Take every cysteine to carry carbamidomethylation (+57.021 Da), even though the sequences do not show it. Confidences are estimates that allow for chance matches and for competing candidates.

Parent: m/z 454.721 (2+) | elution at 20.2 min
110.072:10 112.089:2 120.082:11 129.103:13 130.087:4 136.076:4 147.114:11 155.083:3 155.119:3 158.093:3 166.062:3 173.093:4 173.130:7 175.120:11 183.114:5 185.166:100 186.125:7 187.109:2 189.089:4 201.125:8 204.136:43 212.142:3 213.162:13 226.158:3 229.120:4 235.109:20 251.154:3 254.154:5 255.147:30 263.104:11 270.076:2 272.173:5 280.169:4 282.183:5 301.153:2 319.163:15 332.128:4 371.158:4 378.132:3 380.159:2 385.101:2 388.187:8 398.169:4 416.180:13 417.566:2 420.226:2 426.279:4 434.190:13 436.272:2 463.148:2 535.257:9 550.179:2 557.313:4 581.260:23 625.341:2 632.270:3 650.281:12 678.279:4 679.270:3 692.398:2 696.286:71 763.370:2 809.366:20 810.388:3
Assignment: VIDFS[Formyl]DGK
Conf.: 90%
Matched intensity: 68% | Bond coverage: 7 of 7 | Precursor neutral mass: 907.427 Da | Residues the ladder does not order: none
Ions assigned: 185.166 a2 | 696.286 y6 | 204.136 y2 | 581.260 y5 | 809.366 y7 | 235.109 int DF-28 | 319.163 y3 | 434.190 y4 | 416.180 y4-18 | 129.103 y1-18 | 213.162 b2 | 120.082 imm F | 147.114 y1 | 263.104 int DF | 201.125 int ID-28 | 186.125 y2-18 | 229.120 int ID | 678.279 y6-18 | 130.087 y1-17 | 378.132 int DFS[Formyl] | 301.153 y3-18 | 187.109 y2-17

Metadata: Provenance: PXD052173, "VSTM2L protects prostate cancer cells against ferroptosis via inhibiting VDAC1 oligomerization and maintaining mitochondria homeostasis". The specimen is from Homo sapiens. Conditions of this sample: strain: LNCaP; material: cells; health: prostate cancer; genotype: overexpression of Flag-VDAC1; treatment: anti-Flag pull-down of VDAC1; extract: anti-Flag immunoprecipitate, gel bands. Proteolytic enzyme: trypsin. Spectra from Q Exactive HF, fragmentation method HCD.